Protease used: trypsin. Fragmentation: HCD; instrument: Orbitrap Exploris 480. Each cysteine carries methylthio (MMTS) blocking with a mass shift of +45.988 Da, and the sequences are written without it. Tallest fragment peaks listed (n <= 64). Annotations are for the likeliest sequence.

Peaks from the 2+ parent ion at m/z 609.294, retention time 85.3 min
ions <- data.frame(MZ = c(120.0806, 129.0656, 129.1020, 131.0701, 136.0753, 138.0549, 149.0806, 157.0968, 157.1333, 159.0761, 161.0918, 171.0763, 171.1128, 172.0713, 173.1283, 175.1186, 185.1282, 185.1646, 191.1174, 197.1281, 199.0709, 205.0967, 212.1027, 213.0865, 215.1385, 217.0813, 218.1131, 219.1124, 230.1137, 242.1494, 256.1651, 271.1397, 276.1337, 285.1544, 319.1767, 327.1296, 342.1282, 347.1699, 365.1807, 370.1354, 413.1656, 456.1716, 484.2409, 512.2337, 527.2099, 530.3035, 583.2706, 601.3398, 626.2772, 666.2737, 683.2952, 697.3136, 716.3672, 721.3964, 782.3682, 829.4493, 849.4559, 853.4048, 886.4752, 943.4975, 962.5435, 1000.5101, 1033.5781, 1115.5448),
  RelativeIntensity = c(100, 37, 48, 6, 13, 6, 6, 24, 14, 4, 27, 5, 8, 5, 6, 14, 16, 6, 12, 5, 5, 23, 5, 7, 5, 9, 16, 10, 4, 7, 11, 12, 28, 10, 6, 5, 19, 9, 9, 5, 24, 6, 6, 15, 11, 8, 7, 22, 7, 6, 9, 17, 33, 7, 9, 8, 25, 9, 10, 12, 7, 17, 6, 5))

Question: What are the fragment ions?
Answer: y2+ = 161.0918 | y3+ = 218.1131 | y4+ = 365.1807 | b2+ = 157.0968 | b3+ = 271.1397 | b7+ = 683.2952 | b8+ = 782.3682 | b9+ = 853.4048 | y4-H2O+ = 347.1699 | b7-NH3+ = 666.2737 | a2+ = 129.1020 | internal AVA = 242.1494 | internal AFG = 276.1337 | internal NPD = 327.1296 | internal PDE = 342.1282 | internal PDEA = 413.1656 | internal NPDE = 456.1716 | internal PDEAV = 512.2337 | internal PDEAVA = 583.2706 | Imm-F = 120.0806

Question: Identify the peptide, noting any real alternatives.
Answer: GVNPDEAVAFGAA (99%)

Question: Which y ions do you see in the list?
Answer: y2, y3 and y4.

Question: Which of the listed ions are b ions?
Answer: b2, b3, b7, b8 and b9.

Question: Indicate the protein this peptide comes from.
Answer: Uncharacterized protein (AXG93_4324s1140, A0A176VZV9), residues 388 to 400.